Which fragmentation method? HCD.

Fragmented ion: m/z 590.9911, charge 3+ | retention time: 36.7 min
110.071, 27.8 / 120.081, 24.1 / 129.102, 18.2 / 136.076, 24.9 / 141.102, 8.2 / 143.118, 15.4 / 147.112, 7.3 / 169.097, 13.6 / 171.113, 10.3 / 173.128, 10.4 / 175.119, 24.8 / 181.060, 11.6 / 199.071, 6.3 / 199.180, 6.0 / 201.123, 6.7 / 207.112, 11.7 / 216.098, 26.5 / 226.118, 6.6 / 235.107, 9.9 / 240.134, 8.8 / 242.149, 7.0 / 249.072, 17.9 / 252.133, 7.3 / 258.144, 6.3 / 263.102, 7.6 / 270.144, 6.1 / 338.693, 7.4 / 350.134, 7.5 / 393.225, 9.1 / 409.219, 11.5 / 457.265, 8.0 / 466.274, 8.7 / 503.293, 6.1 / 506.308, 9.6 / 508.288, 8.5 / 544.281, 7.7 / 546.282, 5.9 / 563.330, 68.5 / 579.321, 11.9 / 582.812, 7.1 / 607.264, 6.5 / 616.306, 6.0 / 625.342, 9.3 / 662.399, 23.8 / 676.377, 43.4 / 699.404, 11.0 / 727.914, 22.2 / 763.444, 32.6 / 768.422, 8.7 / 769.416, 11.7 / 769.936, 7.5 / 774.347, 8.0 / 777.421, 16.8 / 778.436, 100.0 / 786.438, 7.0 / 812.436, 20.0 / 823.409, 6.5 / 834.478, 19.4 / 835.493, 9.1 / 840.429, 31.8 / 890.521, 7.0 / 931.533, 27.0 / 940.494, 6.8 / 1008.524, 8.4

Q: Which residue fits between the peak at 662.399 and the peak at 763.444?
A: The separation is 101.045, consistent with threonine (T) at residue mass 101.048.

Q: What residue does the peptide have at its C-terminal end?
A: Arginine, R.

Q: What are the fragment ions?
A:
m/z 120.081: imm(F)
m/z 141.102: internal AP-CO
m/z 143.118: internal GL-CO
m/z 169.097: internal AP
m/z 171.113: internal GL
m/z 173.128: internal TV-CO
m/z 175.119: y1
m/z 199.071: b2-NH3
m/z 201.123: internal TV
m/z 216.098: b2
m/z 226.118: internal PQ
m/z 240.134: internal APA
m/z 242.149: internal GLA
m/z 252.133: internal PAT-H2O
m/z 258.144: internal TVG
m/z 270.144: internal PAT
m/z 393.225: y3
m/z 457.265: y9-H2O(2+)
m/z 466.274: y9(2+)
m/z 506.308: y4
m/z 544.281: b5
m/z 546.282: b11-H2O(2+)
m/z 563.330: y5
m/z 662.399: y6
m/z 727.914: y14(2+)
m/z 763.444: y7
m/z 778.436: y15(2+)
m/z 812.436: a8
m/z 823.409: b8-NH3
m/z 834.478: y8
m/z 840.429: b8
m/z 931.533: y9
m/z 1008.524: b10

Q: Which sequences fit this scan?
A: SQTARPQAPATVGLAFR, probability 0.99

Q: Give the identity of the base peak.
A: The ion y15(2+) accounts for m/z 778.436: the last 15 residues (TARPQAPATVGLAFR), charge 2+.

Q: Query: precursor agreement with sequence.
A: m/z (calc) = 590.9918; error = -1.2 ppm.